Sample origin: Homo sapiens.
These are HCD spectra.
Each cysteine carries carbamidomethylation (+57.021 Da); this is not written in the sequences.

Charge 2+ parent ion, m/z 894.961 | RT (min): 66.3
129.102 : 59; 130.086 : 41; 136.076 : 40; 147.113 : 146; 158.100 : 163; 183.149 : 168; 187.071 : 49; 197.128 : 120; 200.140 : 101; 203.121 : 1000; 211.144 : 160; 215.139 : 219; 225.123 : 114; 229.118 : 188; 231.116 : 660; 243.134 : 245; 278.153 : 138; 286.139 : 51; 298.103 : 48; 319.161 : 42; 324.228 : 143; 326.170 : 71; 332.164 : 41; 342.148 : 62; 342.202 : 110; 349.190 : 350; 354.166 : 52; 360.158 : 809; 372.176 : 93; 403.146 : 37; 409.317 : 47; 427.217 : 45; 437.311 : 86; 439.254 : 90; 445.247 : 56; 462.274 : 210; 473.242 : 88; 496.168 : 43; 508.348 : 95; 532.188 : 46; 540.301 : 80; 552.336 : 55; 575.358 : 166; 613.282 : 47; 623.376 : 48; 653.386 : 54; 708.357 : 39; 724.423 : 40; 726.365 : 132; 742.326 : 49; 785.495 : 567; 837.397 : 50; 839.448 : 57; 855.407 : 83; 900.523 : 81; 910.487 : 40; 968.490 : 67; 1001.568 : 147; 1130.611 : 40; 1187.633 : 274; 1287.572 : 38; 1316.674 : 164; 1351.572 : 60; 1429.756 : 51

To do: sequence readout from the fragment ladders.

Precursor m/z = 894.961, charge = 2+, neutral mass = 1787.907 Da.

y series | from C-terminus | start H2O + H+ (19.018):
y1 147.113: +128.095 = K
y2 278.153: +131.040 = M
y3 349.190: +71.037 = A
y4 462.274: +113.084 = L/I
y5 575.358: +113.084 = L/I
y7 785.495: +210.137 = tentatively L/I + P, order unknown
y8 900.523: +115.028 = D
y9 1001.568: +101.045 = T
y10 1130.611: +129.043 = E
y11 1187.633: +57.022 = G
y12 1316.674: +129.041 = E
y13 1429.756: +113.082 = L/I
From the last y ion to the intact peptide (MH+): 359.16 = an open gap

b series, read from the N-terminus, starting from a proton (1.007):
b2 231.116: +230.109 = tentatively E + T, or M + V, order unknown
b3 360.158: +129.042 = E
b4 473.242: +113.084 = L/I

These steps get as far as {230.109}ELEGETD{210.137}LLAMK, leaving the gaps open. Read L as L or I.

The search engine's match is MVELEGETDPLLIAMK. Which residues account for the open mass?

230.109 = MV (calculated 230.109)
210.137 = PL (calculated 210.137)
Its calculated mass is 1787.905 Da, and the precursor gives 1787.907.

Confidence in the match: 99%
Interpreted peaks:
  129.102 y1-H2O
  130.086 y1-NH3
  147.113 y1
  183.149 int(PL-CO)
  187.071 int(EG)
  203.121 a2
  211.144 int(PL)
  215.139 int(EL-CO)
  225.123 int(EL-H2O)
  229.118 int(VE)
  231.116 b2
  243.134 int(EL)
  278.153 y2
  324.228 int(PLL)
  326.170 int(DPL)
  332.164 a3
  342.148 b3-H2O
  342.202 int(VEL)
  349.190 y3
  354.166 int(ELE-H2O)
  360.158 b3
  372.176 int(ELE)
  403.146 int(GETD)
  427.217 int(TDPL)
  437.311 int(PLLI)
  439.254 int(DPLL)
  445.247 y4-NH3
  462.274 y4
  473.242 b4
  508.348 int(PLLIA)
  575.358 y5
  785.495 y7
  900.523 y8
  1001.568 y9
  1130.611 y10
  1187.633 y11
  1316.674 y12
  1429.756 y13